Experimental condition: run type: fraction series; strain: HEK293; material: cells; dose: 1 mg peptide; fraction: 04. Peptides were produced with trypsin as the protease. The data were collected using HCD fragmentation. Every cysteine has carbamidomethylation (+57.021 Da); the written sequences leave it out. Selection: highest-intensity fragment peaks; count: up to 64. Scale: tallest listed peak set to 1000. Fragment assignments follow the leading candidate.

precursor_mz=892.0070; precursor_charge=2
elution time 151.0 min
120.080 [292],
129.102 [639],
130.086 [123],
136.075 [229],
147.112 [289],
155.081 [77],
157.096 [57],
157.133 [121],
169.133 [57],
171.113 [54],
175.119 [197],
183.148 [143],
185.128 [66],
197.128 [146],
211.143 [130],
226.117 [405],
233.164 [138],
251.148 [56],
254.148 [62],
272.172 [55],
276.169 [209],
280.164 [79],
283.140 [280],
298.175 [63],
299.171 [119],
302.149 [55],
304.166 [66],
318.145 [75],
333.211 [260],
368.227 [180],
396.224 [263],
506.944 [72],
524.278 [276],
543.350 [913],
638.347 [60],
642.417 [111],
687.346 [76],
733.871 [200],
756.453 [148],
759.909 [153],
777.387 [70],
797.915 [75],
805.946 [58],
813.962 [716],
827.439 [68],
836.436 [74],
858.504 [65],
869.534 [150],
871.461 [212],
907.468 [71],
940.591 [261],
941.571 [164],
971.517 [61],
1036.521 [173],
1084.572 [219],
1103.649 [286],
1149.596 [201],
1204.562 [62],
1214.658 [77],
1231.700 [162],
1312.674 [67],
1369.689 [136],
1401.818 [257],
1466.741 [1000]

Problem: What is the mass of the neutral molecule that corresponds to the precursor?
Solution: The neutral mass is 1781.999 Da, from (m/z − 1.00728) × 2.

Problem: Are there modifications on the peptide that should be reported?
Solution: Yes, carbamylation on the N-terminus.

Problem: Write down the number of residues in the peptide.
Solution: 16 amino acid residues.

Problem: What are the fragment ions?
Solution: y1 +K (147.11), y3 +SV (333.21), y5 +PI (543.35), y6 +V (642.42), y7 +N (756.45), y8 +L (869.53), y9 +A (940.59), y10 +Y (1103.65), y11 +Q (1231.70), y13 +GL (1401.82), y15 2+ +PQ (813.96), b1 +(+43.01)-L (157.10), b2 +P (254.15), y1-NH3 (130.09), y11-NH3 (1214.66), a1 (129.10), int(AL-CO) (157.13), int(VP-CO) (169.13), int(GL) (171.11), int(PI-CO) (183.15), int(AL) (185.13), int(VP) (197.13), int(PI) (211.14), int(PQ) (226.12), int(PIS-H2O) (280.16), int(PQG) (283.14), int(PIS) (298.18), int(QGL) (299.17), int(PQGL) (396.22), int(PQGLQ) (524.28), int(PQGLQY) (687.35), immonium Y (136.08)

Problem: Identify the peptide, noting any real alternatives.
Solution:
#1 (+43.01)-LPQGLQYALNVPISVK (prob. 99%)

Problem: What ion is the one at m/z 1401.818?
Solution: The annotation at m/z 1401.818 is y13, which stands for the last 13 residues (GLQYALNVPISVK), charge 1+.

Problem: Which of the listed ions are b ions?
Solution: b1 and b2.